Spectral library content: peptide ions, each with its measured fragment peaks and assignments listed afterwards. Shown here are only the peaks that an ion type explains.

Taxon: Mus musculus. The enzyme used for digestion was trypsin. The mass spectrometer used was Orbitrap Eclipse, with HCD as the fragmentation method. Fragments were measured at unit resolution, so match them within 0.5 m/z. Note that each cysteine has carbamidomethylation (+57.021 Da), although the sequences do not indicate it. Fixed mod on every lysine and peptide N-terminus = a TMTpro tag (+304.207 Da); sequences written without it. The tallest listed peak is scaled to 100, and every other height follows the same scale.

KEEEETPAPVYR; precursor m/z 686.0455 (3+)
    321.28 / 19.3 [y2-NH3]
    369.40 / 31.9 [b1++]
    434.02 / 53.8 [b2++]
    498.48 / 28.4 [b3++]
    534.54 / 61.6 [y4]
    627.63 / 55.1 [b5++]
    702.65 / 84.2 [y6]
    762.29 / 100.0 [b8++]
    803.57 / 70.2 [y7]
    810.89 / 25.2 [b9++]
    932.81 / 42.2 [y8 or b11-H2O++]
    1319.90 / 45.5 [y11]
Probability correct: 0.99

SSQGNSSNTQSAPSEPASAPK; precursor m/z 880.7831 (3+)
    451.25 / 11.2 [y1 or a2]
    548.50 / 100.0 [y2]
    549.65 / 8.2 [y2 isotope]
    619.66 / 20.0 [y3]
    664.48 / 8.4 [b4]
    706.46 / 16.4 [y4]
    777.42 / 8.6 [y5]
    778.50 / 14.7 [b5]
    874.76 / 27.8 [y6]
    875.60 / 10.3 [y6 isotope]
    952.40 / 18.5 [b7]
    1003.68 / 10.0 [y7]
    1150.69 / 18.3 [b9-NH3]
    1167.81 / 19.4 [b9]
Probability correct: 0.99

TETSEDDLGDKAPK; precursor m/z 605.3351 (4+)
    274.83 / 28.0 [y2++]
    406.32 / 6.5 [b1]
    451.44 / 19.2 [y1]
    526.65 / 13.6 [y4++]
    535.46 / 19.4 [b2]
    536.54 / 3.3 [b2 isotope]
    548.50 / 100.0 [y2]
    549.65 / 20.4 [y2 isotope]
    584.14 / 12.3 [y5++]
    612.71 / 57.4 [y6++]
    619.57 / 17.2 [y3]
    636.58 / 27.0 [b3]
    637.69 / 5.3 [b3 isotope]
    669.24 / 7.6 [y7++]
    723.58 / 18.7 [b4]
    724.72 / 4.5 [b4 isotope]
    784.04 / 2.8 [y9++]
    852.59 / 8.9 [b5]
    900.62 / 5.3 [b11++]
    936.17 / 4.2 [b12++]
    967.72 / 6.5 [b6]
    968.77 / 3.5 [b6 isotope]
    1082.70 / 54.6 [b7]
    1083.73 / 21.7 [b7 isotope]
Probability correct: 0.99